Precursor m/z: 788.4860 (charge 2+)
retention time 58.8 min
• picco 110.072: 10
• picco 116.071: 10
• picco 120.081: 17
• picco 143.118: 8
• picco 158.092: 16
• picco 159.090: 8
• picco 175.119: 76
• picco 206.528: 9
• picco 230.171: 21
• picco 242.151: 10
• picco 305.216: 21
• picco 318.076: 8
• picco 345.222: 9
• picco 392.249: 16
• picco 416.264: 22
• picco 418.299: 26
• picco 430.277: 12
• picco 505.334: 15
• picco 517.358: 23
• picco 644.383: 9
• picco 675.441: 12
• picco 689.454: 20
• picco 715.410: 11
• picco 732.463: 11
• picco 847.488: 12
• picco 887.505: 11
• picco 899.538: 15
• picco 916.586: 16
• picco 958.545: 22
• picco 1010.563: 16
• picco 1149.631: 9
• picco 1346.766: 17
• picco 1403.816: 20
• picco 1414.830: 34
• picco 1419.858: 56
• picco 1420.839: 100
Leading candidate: [TMTpro]-SLLALGGVMAALR 99%
Modified residues: a TMTpro tag on the N-terminus; Molecular formula: C64[13C]7H127N17[15N]2O18S; Precursor mass error: +4.5 ppm; Cleavages seen: 7 of 12; Source protein: Kinesin-like protein KIFC2 (Kifc2, O08672); Location: 664-676; Observed mass: 1574.957 Da
Annotated peaks:
* 158.092 = y1-NH3
* 175.119 = y1
* 242.151 = internal-ALG
* 305.216 = cleaved tag
* 392.249 = b1
* 430.277 = y4
* 505.334 = b2
* 689.454 = b4
* 887.505 = y9
* 916.586 = b7
* 958.545 = y10

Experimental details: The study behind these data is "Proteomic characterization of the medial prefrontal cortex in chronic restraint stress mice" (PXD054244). Organism(s): Mus musculus. Experimental condition: material: medial prefrontal cortex. Enzyme used for proteolysis: trypsin. Mass spectrometer: Orbitrap Fusion Lumos.